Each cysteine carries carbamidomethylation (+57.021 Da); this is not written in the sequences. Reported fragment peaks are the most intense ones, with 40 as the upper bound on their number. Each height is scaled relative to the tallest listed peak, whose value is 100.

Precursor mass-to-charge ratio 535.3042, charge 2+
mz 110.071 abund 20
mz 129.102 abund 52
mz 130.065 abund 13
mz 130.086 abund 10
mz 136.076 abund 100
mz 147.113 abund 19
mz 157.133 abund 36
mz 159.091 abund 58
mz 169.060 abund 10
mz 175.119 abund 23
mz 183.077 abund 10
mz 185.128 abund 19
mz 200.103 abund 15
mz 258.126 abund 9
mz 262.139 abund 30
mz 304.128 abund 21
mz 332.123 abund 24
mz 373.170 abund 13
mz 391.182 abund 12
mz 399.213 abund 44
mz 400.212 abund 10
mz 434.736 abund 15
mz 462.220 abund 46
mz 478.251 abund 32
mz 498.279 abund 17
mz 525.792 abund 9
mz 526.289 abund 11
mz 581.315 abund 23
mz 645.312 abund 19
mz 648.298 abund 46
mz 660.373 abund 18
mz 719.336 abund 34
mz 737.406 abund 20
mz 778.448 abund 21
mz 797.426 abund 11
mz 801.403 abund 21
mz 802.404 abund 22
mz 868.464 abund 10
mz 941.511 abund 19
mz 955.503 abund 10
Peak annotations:
mz,ion
147.113,y1
778.448,y7
941.511,y8
129.102,y1-H2O
130.086,y1-NH3
136.076,Imm-Y
Candidates:
* KYFILNGSK, probability 90%
Formula: C51H80N12O13 | Calculated mass: 1068.5968 Da | Precursor mass error: -2.7 ppm | Intensity explained: 23% | Bond coverage: 3 of 8 | Source protein: Complex I assembly factor ACAD9, mitochondrial (Acad9, Q8JZN5) | Location: 207-215
Likely interfering peptide: LAQENGWGVM[+15.9949]VSHR/3 at m/z 533.93, with y1 175.119, b2 185.128, y3 399.213, y4 498.279, y5 645.312, y7 801.403

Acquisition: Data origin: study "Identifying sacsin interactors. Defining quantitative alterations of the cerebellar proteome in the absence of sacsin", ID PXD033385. The study covers Homo sapiens and Mus musculus. Recorded for this sample: strain: C57BL/6; material: cerebellum; genotype: wild type; extract: whole tissue lysate (8 M urea); method: Orbitrap Exploris 480. Digestion: trypsin. Fragmentation = HCD.